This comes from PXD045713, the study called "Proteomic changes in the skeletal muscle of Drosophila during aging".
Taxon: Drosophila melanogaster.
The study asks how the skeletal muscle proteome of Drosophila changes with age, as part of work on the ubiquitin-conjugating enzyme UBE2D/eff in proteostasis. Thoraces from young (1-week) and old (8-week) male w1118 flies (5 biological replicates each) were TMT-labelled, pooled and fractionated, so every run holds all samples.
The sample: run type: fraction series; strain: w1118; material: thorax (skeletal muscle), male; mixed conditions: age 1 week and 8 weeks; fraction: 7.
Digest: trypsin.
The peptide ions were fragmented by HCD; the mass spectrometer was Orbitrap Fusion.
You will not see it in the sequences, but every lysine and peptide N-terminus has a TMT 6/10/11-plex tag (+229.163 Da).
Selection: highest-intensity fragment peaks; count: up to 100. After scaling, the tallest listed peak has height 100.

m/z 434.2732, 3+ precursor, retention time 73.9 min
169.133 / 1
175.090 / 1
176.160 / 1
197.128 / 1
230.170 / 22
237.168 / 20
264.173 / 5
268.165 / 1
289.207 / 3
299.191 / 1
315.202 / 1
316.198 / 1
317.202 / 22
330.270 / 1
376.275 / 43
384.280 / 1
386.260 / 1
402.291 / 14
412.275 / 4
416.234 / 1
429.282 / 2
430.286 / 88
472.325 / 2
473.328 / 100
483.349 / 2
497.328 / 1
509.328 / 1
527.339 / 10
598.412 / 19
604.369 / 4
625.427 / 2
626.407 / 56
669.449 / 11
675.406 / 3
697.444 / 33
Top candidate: SLPVAMPK - 99%
Monoisotopic mass: 1299.7990 Da
Precursor mass error: -1.0 ppm
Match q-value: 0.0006
Observed mass: 1299.798 Da
Peak identities:
ion	m/z
internal PV-CO	169.133
internal PV	197.128
intact tag	230.170
y(2)++	237.168
internal PVA	268.165
a(1)	289.207
b(1)	317.202
y(1)	376.275
a(2)	402.291
b(2)-H2O	412.275
b(2)	430.286
y(2)	473.328
b(3)-H2O	509.328
b(3)	527.339
a(4)	598.412
y(3)	604.369
b(4)	626.407
a(5)	669.449
y(4)	675.406
b(5)	697.444